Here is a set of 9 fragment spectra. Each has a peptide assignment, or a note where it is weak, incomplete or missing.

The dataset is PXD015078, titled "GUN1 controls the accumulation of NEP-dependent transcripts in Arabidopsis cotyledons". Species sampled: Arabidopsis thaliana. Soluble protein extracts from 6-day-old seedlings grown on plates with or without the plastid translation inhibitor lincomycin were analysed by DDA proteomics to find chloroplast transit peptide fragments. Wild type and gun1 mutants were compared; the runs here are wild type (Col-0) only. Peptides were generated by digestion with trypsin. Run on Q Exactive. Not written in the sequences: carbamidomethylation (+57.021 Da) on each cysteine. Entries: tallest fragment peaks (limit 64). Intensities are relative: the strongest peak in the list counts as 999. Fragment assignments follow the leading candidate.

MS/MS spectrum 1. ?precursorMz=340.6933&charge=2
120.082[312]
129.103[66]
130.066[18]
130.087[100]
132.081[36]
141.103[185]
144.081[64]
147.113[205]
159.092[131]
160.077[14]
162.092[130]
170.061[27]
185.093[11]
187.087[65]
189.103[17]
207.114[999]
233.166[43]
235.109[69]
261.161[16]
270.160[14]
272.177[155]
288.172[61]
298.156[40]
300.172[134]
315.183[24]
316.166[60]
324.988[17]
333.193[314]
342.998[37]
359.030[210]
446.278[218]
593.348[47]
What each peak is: no ion series assigned
Candidate sequences: unassigned

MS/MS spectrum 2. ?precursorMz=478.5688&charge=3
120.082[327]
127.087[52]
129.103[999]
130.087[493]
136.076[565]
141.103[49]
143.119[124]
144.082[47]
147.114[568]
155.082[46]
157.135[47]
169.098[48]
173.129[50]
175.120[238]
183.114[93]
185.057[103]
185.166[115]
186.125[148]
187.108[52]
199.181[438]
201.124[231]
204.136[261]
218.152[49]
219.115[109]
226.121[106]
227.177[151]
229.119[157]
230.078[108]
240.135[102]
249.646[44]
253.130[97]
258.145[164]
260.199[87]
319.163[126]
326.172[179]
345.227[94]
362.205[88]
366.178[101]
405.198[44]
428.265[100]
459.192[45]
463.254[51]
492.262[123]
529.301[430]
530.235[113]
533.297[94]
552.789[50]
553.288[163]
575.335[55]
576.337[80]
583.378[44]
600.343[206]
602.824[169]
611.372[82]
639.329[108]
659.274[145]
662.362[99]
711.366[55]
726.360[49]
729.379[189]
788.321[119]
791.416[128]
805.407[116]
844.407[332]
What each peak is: no ion series assigned
Candidate sequences: no peptide assigned

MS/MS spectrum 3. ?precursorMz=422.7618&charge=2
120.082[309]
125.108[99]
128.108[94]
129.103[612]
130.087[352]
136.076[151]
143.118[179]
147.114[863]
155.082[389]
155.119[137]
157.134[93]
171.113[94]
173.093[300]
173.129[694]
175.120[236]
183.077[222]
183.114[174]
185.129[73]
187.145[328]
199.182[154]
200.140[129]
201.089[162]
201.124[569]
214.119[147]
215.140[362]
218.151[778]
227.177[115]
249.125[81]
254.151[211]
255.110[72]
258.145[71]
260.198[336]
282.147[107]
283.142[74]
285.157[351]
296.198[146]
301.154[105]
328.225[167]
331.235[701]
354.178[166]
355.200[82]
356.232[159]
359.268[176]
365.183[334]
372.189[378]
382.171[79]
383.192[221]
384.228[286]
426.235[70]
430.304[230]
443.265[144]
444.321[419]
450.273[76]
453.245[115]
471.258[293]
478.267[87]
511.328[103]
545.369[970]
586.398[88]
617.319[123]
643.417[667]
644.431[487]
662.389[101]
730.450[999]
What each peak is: 147.114 y1 +K, 218.151 y2 +A, 331.235 y3 +I, 444.321 y4 +I, 545.369 y5 +T, 644.431 y6 +V, 201.089 b2 +EA, 129.103 y1-H2O, 130.087 y1-NH3, 200.140 y2-H2O, 201.124 y2-NH3, 183.077 b2-H2O, 282.147 b3-H2O, 383.192 b4-H2O, 173.093 a2, 328.225 internal-TII
Candidate sequences:
1. EAVTIIAK: 98%
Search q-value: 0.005

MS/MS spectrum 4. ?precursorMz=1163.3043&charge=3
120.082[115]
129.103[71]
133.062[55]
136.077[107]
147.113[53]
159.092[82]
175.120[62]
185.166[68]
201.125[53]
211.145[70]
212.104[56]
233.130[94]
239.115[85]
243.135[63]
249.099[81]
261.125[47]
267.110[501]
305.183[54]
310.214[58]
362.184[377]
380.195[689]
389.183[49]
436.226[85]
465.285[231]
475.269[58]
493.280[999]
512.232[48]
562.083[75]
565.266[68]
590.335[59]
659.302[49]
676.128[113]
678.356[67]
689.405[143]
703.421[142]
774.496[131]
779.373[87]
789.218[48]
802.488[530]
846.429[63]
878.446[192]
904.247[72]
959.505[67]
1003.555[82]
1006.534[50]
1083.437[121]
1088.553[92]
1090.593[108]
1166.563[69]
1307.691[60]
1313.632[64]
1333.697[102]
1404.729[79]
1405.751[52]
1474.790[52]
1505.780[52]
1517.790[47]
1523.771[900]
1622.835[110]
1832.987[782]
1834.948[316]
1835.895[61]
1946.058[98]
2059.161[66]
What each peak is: no ion series assigned
Candidate sequences: unknown

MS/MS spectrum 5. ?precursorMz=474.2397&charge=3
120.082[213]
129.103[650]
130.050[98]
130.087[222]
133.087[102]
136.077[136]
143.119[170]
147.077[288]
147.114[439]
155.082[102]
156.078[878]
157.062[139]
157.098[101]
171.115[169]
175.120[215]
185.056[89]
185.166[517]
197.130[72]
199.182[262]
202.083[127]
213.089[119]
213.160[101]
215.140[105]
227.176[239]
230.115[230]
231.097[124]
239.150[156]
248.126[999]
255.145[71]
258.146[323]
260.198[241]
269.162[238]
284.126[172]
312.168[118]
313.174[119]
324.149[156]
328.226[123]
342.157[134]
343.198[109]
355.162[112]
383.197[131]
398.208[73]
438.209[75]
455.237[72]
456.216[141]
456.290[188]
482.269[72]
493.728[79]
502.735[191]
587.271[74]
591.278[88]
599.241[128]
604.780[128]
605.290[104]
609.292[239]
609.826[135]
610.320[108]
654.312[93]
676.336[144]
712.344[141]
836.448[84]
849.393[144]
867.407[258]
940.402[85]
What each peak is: no ion series assigned
Candidate sequences: unassigned

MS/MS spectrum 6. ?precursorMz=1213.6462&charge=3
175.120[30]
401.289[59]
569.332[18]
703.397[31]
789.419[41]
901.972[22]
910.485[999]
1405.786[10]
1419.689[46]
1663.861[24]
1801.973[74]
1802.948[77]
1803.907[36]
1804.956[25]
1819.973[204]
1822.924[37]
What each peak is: no ion series assigned
Candidate sequences: unidentified

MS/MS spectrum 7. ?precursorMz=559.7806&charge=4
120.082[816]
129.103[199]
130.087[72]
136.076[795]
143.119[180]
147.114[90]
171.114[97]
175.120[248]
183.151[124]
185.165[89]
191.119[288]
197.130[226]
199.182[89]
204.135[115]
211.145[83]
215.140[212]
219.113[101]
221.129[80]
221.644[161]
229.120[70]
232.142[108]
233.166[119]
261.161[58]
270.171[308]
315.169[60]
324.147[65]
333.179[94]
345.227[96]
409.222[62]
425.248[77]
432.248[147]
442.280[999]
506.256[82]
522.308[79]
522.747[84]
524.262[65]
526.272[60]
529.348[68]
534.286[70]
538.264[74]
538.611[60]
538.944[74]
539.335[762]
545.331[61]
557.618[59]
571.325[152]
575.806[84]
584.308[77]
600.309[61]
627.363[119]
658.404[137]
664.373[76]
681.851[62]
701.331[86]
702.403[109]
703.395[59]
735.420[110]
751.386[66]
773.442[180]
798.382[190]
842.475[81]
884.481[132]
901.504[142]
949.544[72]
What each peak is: no ion series assigned
Candidate sequences: none found

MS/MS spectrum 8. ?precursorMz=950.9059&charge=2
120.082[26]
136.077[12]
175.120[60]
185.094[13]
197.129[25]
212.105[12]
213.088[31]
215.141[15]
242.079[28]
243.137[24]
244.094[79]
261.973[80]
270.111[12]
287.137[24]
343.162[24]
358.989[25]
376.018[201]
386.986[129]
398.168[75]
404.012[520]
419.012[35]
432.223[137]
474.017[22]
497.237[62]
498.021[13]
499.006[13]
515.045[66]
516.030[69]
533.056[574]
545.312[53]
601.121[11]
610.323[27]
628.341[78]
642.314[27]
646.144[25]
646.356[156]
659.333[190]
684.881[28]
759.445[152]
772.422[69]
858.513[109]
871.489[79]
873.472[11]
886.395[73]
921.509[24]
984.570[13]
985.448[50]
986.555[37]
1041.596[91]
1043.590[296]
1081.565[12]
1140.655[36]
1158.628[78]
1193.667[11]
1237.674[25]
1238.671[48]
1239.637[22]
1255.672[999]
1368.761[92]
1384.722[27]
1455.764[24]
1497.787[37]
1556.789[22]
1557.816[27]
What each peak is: no ion series assigned
Candidate sequences: not identified

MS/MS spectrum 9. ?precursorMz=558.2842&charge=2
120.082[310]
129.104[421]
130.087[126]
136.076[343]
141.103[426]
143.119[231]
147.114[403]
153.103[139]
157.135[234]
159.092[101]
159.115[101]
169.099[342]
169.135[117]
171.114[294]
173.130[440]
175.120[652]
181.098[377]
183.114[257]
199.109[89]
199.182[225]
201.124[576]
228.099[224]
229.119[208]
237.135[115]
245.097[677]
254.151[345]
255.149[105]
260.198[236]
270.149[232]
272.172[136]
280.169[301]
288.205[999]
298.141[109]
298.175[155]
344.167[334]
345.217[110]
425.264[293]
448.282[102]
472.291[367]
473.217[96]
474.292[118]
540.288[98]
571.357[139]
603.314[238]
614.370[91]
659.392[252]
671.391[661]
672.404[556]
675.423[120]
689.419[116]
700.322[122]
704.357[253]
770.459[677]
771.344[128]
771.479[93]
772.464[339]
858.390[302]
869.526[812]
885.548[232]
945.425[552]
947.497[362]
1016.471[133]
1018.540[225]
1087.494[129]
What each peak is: no ion series assigned
Candidate sequences: no confident match